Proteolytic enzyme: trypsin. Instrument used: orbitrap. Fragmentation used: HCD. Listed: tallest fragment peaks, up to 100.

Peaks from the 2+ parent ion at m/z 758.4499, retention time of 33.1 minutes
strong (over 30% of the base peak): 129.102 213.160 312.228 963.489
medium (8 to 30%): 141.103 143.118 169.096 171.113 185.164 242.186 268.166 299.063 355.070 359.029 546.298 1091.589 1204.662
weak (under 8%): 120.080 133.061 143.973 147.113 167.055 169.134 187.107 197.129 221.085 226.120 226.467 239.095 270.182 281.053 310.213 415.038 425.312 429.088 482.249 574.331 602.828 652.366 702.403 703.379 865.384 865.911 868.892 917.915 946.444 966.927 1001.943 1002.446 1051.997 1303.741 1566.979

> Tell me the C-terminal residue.
Residue: arginine (R).

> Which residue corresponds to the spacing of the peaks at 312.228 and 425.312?
The residue matching the gap of 113.084 is leucine or isoleucine (L/I), residue mass 113.084.

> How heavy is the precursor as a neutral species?
1514.885 Da [(m/z − 1.00728) × 2].

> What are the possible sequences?
LVVIKPYEASQLR - confident

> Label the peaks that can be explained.
185.164 [a2], 213.160 [b2], 242.186 [int(IK)], 312.228 [b3], 425.312 [b4], 482.249 [y8^2+], 546.298 [y9^2+], 574.331 [y5], 602.828 [y10^2+], 652.366 [y11^2+], 703.379 [y6], 963.489 [y8], 1091.589 [y9], 1204.662 [y10], 1303.741 [y11]

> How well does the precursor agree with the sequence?
Calculated m/z: 758.4483; error: +2.1 ppm.

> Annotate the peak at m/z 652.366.
Assignment for m/z 652.366: y11^2+, i.e. the last 11 residues (VIKPYEASQLR), charge 2+.

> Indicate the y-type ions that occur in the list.
y5, y6, y8, y9, y10 and y11.

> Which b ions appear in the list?
b2, b3 and b4.